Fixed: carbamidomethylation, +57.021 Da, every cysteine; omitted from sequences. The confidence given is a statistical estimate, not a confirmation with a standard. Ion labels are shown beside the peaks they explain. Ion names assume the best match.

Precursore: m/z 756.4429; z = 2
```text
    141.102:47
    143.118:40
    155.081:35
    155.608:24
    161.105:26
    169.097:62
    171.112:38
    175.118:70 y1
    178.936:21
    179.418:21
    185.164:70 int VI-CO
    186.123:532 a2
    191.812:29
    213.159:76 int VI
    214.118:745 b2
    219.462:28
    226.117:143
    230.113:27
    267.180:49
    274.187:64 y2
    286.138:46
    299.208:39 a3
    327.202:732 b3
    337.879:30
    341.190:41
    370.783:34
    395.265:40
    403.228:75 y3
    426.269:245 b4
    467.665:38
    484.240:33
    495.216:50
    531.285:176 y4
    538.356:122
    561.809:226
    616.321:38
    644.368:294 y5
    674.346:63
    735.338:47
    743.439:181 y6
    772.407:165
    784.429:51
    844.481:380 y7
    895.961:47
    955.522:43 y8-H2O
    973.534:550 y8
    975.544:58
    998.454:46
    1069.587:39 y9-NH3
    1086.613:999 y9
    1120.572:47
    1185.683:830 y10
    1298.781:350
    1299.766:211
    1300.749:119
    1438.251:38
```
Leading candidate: NVIVLQ[Deamidated]TVLQEVR (confidence 0.99)
Elemental formula: C67H118N18O21
Calculated monoisotopic mass: 1510.8719 Da
Source protein: Exosome complex exonuclease RRP44 (DIS3, Q9Y2L1)
Protein positions: 87-99
Protein's organism: Homo sapiens
Order taken from the database: N1-V2

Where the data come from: Origin (species): Homo sapiens. Sample conditions: strain: NB4; material: cells; medium: RPMI-1640; method: label-free nanoLC-MS/MS, Q Exactive, Top10 HCD. Peptides were produced with trypsin as the protease. Which fragmentation method? HCD.